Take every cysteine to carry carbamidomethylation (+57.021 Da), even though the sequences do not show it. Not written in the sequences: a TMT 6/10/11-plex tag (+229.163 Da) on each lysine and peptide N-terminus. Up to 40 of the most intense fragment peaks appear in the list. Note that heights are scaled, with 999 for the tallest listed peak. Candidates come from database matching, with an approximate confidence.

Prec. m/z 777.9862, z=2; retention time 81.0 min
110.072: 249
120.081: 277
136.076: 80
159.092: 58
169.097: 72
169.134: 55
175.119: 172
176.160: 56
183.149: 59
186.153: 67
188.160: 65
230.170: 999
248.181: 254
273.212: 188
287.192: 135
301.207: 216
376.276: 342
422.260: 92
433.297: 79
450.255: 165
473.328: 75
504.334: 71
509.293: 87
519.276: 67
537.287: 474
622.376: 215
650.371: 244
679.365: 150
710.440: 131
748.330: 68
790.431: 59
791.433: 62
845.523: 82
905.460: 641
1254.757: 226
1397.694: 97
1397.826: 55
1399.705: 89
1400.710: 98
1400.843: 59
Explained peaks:
immonium F	120.081
y1+	175.119
tag ion	230.170
a1+	273.212
b1+	301.207
b5+	710.440
y7+	845.523
y11+	1254.757
Leading candidate: APALQPLFSLIR, probability 0.90
Modified residues: only the fixed ones; Chemical formula: C71[13C]4H124N17[15N]O17; Calculated monoisotopic mass: 1553.9496 Da; Mass error: +5.3 ppm; Matched intensity: 34%; Bonds covered: 3 of 11; Protein's organism: Mus musculus; Precursor neutral mass: 1553.958 Da

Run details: The sample was prepared from Mus musculus. Sample details: strain: C57BL/6J; material: heart left ventricle. Digestion enzyme: trypsin. Spectra from Q Exactive, fragmentation method HCD.